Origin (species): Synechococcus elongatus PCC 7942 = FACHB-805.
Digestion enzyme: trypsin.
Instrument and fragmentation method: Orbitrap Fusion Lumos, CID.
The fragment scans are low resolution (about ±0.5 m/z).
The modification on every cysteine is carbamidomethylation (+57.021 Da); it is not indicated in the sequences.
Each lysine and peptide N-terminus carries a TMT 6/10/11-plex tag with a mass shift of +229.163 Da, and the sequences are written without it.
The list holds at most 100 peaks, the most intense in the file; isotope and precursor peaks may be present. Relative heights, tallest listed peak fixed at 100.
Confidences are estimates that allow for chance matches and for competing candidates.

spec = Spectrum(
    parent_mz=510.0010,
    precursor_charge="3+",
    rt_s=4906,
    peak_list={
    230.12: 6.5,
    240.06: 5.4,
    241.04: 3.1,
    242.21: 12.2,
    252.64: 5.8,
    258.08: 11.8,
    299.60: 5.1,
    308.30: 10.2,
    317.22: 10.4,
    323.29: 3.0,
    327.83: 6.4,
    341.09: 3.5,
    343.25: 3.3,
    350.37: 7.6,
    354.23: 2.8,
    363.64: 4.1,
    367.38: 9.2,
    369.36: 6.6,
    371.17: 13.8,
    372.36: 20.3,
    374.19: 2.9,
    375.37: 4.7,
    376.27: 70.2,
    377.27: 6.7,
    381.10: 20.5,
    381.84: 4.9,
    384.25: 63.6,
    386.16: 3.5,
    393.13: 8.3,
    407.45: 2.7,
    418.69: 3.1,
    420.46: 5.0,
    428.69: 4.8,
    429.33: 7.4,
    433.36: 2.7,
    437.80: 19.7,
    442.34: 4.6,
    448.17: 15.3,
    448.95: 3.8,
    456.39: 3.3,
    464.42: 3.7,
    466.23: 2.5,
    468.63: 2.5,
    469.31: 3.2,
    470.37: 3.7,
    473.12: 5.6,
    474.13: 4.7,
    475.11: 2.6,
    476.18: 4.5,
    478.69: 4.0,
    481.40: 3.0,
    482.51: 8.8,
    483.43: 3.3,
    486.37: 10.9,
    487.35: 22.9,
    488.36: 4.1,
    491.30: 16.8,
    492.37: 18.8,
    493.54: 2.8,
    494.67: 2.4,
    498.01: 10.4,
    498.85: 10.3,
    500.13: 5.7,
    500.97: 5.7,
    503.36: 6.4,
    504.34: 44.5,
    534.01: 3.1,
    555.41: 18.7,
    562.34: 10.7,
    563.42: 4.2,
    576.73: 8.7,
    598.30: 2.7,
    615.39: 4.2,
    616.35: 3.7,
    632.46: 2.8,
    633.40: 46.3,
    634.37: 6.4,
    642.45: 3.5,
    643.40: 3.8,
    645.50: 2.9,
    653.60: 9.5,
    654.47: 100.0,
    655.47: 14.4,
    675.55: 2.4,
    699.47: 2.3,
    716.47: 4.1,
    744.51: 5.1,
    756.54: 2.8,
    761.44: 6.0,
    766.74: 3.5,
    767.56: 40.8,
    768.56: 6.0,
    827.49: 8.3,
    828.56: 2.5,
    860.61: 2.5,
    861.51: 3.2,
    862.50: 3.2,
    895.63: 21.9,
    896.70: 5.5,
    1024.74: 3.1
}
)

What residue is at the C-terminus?
That is lysine (K).

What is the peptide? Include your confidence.
LLVVLQEQK
Match confidence: 0.99

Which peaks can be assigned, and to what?
317.22 y3++; 343.25 b1; 372.36 y4-H2O++; 376.27 y1; 377.27 y1 13C; 381.10 y4++; 384.25 b5++; 437.80 y5++; 448.17 b6++; 456.39 b2; 486.37 y2-H2O; 487.35 y6++ or y2-NH3; 504.34 y2; 555.41 b3; 576.73 b8++; 615.39 y3-H2O; 633.40 y3; 634.37 y3 13C; 654.47 b4; 655.47 b4 13C; 761.44 y4; 767.56 b5; 768.56 b5 13C; 895.63 b6; 896.70 b6 13C; 1024.74 b7

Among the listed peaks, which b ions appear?
b1, b2, b3, b4, b5, b6, b7 and b8.

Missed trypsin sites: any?
Missed cleavages: none.

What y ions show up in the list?
y1, y2, y3, y4 and y5.

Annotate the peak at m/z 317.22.
The ion at m/z 317.22 is y3++, corresponding to the last 3 residues (EQK), charge 2+.